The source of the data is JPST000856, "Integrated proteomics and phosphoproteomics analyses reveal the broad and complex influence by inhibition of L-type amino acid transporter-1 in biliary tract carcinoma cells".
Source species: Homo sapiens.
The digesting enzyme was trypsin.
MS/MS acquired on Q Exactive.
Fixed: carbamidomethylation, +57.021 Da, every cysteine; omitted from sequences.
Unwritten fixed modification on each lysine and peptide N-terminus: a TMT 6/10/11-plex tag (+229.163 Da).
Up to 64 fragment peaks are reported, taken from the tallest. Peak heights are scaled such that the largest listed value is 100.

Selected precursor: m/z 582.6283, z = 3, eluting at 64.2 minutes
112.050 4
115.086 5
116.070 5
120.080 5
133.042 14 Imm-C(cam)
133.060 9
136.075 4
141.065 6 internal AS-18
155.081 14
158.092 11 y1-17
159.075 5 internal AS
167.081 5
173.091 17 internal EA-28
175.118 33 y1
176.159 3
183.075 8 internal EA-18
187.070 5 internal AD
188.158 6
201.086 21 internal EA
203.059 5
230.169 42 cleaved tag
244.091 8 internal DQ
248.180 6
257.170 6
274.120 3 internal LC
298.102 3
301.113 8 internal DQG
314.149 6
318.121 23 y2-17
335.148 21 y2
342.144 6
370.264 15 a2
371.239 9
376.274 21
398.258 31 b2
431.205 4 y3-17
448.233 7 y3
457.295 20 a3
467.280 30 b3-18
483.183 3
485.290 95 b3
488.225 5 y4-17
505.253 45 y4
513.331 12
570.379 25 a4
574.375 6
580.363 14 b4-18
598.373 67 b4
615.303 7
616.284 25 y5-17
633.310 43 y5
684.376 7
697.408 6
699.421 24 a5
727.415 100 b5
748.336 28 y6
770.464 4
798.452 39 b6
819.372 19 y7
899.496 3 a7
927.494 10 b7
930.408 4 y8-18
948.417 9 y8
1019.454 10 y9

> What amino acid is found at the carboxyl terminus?
Residue: arginine (R).

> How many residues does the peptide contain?
The peptide is 14 residues long.

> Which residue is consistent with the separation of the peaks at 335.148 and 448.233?
The difference is 113.085, which corresponds to leucine or isoleucine (L/I), residue mass 113.084.

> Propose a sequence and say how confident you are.
PASLEAEADQGLCR (99%)

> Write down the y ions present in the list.
y1, y2, y3, y4, y5, y6, y7, y8 and y9.

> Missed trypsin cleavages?
No missed cleavages.

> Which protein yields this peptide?
Non-structural maintenance of chromosomes element 4 homolog A (NSMCE4A, Q9NXX6), residues 70 to 83.

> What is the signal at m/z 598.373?
The ion observed at m/z 598.373 is b4. It represents the first 4 residues (PASL), charge 1+.